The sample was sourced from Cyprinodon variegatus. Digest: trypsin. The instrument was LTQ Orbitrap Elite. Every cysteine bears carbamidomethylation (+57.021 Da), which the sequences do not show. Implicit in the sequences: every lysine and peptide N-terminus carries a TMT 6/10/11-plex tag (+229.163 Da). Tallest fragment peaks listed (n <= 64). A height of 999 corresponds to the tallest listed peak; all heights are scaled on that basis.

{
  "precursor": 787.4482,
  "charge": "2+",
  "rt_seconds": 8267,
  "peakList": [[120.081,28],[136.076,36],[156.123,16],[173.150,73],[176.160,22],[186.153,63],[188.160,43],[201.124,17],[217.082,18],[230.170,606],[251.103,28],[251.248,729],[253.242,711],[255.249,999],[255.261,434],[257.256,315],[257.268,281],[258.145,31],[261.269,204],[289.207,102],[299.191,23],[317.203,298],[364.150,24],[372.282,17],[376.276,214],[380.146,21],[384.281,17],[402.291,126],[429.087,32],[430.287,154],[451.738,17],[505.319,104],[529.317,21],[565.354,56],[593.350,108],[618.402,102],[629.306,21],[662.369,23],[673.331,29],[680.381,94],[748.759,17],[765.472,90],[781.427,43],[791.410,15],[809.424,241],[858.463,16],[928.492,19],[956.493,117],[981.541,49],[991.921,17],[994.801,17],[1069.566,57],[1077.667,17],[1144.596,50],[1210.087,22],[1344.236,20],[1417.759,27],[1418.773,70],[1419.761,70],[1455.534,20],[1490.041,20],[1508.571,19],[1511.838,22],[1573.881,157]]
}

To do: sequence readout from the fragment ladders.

The neutral mass calculated from the precursor m/z 787.4482 and charge 2+ is 1572.882 Da.

y series read C-terminus first; origin at water plus a proton (19.018):
y1 376.276: +357.258 = K(+229.16)
y2 505.319: +129.043 = E
y3 618.402: +113.083 = L/I
y4 765.472: +147.070 = F
y6 981.541: +216.069 = possibly D + T, or E + S (order not shown)
Delta mass, final y ion to intact peptide (MH+): 592.35 = a stretch that the mass alone does not identify

b ions read from the N-terminal end; the starting point is a proton (1.007):
b1 317.203: +316.196 = S with the terminal +229.16
b2 430.287: +113.084 = L/I
b3 593.350: +163.063 = Y
b4 680.381: +87.031 = S
b5 809.424: +129.043 = E
b6 956.493: +147.069 = F
Gap from the last b ion to MH+ - H2O: 599.39 = a stretch that the mass alone does not identify

Spectrum assigned to SIYSEFLEK (calc. 1572.881 Da). Caveat: nothing in these steps tells L from I.

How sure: 99%
Fragment matches:
* 230.170 = cleaved tag
* 317.203 = b1
* 809.424 = b5
* 376.276 = y1
* 1573.881 = p
* 430.287 = b2
* 402.291 = a2
* 956.493 = b6
* 593.350 = b3
* 505.319 = y2
* 618.402 = y3
* 289.207 = a1
* 680.381 = b4
* 765.472 = y4
* 565.354 = a3
* 981.541 = y6
* 781.427 = a5
* 136.076 = Y immonium
* 120.081 = F immonium
* 364.150 = int(SEF)
* 662.369 = b4-18
* 380.146 = int(YSE)
* 928.492 = a6
* 791.410 = b5-18